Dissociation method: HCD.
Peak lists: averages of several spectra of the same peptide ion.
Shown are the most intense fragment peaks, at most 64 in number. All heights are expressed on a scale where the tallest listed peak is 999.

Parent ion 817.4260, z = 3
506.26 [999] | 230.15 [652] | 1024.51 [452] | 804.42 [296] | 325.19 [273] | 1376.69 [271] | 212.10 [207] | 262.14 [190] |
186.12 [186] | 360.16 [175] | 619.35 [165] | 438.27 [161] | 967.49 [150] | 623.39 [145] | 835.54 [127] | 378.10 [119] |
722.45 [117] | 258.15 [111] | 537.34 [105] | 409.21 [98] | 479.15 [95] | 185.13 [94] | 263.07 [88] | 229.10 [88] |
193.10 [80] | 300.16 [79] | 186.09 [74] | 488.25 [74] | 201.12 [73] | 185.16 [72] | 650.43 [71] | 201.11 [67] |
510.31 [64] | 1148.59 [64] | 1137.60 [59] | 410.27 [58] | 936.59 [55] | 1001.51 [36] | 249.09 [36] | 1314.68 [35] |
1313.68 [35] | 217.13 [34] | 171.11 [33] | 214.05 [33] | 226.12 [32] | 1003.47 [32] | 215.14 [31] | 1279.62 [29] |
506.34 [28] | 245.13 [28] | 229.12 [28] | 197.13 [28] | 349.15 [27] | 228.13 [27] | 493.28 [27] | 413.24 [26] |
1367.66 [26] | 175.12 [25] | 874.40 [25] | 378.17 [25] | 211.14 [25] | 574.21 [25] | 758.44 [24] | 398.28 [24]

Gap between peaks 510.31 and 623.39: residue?
The difference is 113.08, which corresponds to leucine or isoleucine (L/I), residue mass 113.08.

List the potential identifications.
GKPNIIVLTM[Oxidation]DDLGYGQLPFDK
Estimated confidence: very strong
Lower-ranked matches: none close

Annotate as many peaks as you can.
y4 = 506.26; y9 = 1024.51; y7 = 804.42; internal PNI = 325.19; internal PN = 212.10; y2 = 262.14; b2 = 186.12; internal PFD = 360.16; y5 = 619.35; internal PNII = 438.27; y8 = 967.49; b6 = 623.39; b8 = 835.54; internal M[Oxidation]DD = 378.10; b7 = 722.45; internal PNIIV = 537.34; y3 = 409.21; internal TM[Oxidation]DD = 479.15; internal M[Oxidation]D = 263.07; internal GQ = 186.09; y4-H2O = 488.25; internal DL-CO = 201.12; internal PNIIVL = 650.43; b5 = 510.31; y10 = 1137.60; b9 = 936.59; internal TM[Oxidation] = 249.09; b12+i = 1314.68; b12 = 1313.68; internal PF-CO = 217.13; internal LG = 171.11; internal LT = 215.14; internal PF = 245.13; internal DL = 229.12; internal LT-H2O = 197.13; internal YGQ = 349.15; internal NI = 228.13; b5-NH3 = 493.28; y12 = 1367.66; internal LP = 211.14